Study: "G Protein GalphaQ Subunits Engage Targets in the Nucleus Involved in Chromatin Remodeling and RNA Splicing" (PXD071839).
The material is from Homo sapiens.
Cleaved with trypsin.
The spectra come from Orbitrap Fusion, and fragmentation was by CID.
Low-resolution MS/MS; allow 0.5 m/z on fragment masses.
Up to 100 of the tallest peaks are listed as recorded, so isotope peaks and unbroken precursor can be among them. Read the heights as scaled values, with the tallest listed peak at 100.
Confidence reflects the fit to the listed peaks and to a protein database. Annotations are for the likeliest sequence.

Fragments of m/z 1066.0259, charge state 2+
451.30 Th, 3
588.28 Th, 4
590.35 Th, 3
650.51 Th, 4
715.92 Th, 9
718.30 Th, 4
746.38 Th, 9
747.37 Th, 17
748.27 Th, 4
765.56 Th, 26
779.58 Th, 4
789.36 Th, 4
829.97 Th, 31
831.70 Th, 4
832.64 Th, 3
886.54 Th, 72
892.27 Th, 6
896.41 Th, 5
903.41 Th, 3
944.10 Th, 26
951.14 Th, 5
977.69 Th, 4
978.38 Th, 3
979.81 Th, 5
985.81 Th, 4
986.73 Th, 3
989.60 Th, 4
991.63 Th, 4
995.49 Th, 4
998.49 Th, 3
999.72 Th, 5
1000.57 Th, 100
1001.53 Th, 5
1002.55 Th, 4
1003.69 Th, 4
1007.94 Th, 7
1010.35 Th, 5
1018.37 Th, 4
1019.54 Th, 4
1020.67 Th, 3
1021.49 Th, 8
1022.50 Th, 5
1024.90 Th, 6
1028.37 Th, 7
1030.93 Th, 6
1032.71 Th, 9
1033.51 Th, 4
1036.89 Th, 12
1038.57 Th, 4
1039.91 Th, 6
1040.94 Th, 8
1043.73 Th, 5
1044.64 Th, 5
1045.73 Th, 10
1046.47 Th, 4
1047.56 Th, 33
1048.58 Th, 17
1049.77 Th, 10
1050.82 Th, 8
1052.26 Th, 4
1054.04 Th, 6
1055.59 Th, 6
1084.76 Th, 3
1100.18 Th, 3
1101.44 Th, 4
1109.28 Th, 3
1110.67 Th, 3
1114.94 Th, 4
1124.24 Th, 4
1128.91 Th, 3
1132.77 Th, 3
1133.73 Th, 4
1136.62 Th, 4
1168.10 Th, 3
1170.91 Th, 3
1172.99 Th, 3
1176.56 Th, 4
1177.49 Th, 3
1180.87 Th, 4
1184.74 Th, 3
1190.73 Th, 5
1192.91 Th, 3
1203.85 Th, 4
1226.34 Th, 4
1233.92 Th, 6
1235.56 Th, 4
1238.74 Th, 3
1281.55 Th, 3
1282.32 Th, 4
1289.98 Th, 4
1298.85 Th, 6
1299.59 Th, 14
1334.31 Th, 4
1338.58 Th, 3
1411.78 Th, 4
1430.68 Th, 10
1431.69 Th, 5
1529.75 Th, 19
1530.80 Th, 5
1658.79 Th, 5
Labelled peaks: 995.49 = y8, 1110.67 = y9, 1021.49 = b6, 1136.62 = b7, 1299.59 = b8, 1430.68 = b9, 1529.75 = b10, 1658.79 = b11, 1281.55 = b8-H2O, 1022.50 = b6 13C, 1431.69 = b9 13C, 1530.80 = b10 13C
Proposed peptides:
1. (+304.21)-SEEELEDYMVEIDIL 0.90
Intensity explained: 11% | Backbone bonds with an ion: 6 of 14 | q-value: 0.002 | Source protein: STE20-like serine/threonine-protein kinase (SLK, Q9H2G2) | Protein positions: 69-83 | Organism: Homo sapiens | Precursor neutral mass: 2130.037 Da | Cleavage: one end was not made by the enzyme | Order not fixed by the main ion series: S1-E6, I12-L15